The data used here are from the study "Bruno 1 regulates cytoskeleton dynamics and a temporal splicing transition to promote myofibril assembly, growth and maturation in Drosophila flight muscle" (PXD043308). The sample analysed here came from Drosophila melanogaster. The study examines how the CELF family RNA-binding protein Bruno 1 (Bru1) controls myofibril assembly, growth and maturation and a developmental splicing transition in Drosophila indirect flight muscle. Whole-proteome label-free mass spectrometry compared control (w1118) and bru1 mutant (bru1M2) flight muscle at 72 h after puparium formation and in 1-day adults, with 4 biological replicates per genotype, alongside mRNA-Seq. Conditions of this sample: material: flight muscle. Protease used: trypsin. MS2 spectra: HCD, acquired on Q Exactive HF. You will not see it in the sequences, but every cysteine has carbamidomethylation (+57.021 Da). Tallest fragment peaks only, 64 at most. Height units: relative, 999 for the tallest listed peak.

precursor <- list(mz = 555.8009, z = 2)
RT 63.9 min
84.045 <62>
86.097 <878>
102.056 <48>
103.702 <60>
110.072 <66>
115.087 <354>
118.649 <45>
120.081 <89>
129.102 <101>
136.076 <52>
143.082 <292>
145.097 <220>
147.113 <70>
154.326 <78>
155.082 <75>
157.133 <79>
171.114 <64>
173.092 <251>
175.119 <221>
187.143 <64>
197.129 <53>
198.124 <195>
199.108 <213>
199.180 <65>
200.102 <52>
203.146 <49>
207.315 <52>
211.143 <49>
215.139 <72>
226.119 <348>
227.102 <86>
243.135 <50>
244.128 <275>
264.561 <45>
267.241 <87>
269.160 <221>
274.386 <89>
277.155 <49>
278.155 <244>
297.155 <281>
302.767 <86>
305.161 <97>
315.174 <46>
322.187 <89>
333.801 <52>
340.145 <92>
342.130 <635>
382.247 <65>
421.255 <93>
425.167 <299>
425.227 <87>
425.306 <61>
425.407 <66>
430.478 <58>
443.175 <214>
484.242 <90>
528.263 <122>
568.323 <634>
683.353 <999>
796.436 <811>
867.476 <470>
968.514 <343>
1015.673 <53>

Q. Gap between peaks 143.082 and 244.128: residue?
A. The gap amounts to 101.046; the matching residue is threonine (T) at residue mass 101.048.

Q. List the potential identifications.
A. AATALDFVFR - 99%

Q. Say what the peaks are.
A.
imm(L/I): 86.10
a2: 115.09
imm(F): 120.08
b2: 143.08
int. AT-28: 145.10
int. AT-18: 155.08
int. AT: 173.09
y1: 175.12
b3-18: 226.12
b3: 244.13
b4-18: 297.16
y2-17: 305.16
y2: 322.19
y3: 421.26
y4: 568.32
y5: 683.35
y6: 796.44
y7: 867.48
y8: 968.51